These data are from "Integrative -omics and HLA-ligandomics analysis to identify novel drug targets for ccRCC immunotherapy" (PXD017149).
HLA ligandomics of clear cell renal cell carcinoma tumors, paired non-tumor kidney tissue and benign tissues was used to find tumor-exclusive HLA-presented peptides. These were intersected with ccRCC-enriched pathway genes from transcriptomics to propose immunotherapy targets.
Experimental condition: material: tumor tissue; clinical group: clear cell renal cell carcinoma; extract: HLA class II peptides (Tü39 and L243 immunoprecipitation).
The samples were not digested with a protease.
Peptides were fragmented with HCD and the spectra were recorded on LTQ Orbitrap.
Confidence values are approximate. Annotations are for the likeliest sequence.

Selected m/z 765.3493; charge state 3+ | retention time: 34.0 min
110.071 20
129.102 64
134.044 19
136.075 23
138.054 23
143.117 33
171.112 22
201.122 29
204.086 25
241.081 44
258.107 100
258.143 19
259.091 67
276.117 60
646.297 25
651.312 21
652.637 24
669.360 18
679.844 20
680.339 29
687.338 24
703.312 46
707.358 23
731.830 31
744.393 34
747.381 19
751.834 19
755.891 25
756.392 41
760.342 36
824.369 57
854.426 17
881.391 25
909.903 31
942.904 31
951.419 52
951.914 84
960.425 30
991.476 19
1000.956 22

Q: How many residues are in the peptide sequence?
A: The peptide is 23 residues long.

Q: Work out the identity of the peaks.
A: {"276.12": "y2", "707.36": "b8", "854.43": "b9", "991.48": "b10", "646.30": "b13++", "703.31": "b14++", "731.83": "b15++", "760.34": "b16++", "824.37": "b17++", "881.39": "b18++", "909.90": "b19++", "960.43": "b20++", "258.11": "y2-H2O", "259.09": "y2-NH3", "751.83": "b16-NH3++", "951.42": "b20-H2O++", "951.91": "b20-NH3++", "1000.96": "b21-H2O++", "201.12": "internal TV", "258.14": "internal GTV", "110.07": "immonium H"}

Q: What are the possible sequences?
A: GRGGPPGQFHDNANGGQNGTVQE
Certainty: 0.99
Close rivals: nothing close

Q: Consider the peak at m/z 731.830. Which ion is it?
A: m/z 731.830 represents b15++, namely the first 15 residues (GRGGPPGQFHDNANG), charge 2+.